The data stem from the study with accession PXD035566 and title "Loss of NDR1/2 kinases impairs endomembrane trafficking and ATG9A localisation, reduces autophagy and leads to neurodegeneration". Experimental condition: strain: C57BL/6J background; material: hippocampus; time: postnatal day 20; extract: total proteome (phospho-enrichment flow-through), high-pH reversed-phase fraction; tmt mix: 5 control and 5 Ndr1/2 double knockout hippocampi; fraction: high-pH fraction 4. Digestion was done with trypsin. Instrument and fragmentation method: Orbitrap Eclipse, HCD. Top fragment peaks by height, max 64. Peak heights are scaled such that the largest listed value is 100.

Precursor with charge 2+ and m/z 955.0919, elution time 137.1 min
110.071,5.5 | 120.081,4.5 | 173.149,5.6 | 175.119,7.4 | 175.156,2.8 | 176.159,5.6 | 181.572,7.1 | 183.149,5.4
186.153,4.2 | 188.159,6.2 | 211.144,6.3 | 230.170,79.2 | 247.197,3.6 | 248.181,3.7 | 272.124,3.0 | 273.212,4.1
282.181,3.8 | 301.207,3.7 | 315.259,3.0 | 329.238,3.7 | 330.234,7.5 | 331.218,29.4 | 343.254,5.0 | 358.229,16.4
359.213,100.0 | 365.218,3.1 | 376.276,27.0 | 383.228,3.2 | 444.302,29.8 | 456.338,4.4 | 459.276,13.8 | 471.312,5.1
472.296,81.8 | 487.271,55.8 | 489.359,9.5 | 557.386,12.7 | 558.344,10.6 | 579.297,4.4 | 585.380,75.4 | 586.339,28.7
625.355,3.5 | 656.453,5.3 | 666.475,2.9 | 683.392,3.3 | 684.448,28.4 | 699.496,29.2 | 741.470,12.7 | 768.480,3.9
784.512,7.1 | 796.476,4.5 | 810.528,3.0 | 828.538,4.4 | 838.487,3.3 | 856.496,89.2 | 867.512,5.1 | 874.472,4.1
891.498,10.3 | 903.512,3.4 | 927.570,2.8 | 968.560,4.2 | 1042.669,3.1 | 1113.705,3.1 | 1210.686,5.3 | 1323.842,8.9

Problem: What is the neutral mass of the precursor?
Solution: The neutral mass is 1908.169 Da, from (m/z − 1.00728) × 2.

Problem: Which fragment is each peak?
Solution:
| m/z | ion |
|---|---|
| 376.28 | y1+ +K[TMT6plex] |
| 489.36 | y2+ +L |
| 699.50 | y4+ +PL |
| 828.54 | y5+ +E |
| 471.31 | y6++ +L |
| 1042.67 | y7+ +T |
| 1113.71 | y8+ +A |
| 1323.84 | y10+ +PL |
| 358.23 | b1+ +[TMT6plex]-Q |
| 487.27 | b2+ +E |
| 586.34 | b3+ +V |
| 683.39 | b4+ +P |
| 796.48 | b5+ +L |
| 867.51 | b6+ +A |
| 968.56 | b7+ +T |
| 1210.69 | b9+ +LE |
| 810.53 | y5-H2O+ |
| 330.23 | a1+ |
| 459.28 | a2+ |
| 558.34 | a3+ |
| 768.48 | a5+ |
| 282.18 | PLA internal |
| 383.23 | PLAT internal |
| 625.36 | PLATLE internal |
| 230.17 | whole tag |

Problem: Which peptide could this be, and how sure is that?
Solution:
- [TMT6plex]-QEVPLATLEPLLK[TMT6plex] | confident

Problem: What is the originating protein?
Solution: Neuroserpin (Serpini1, O35684), residues 260 to 272.

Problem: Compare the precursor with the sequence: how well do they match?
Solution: Taking 955.0923 as the calculated m/z, the error equals -0.5 ppm.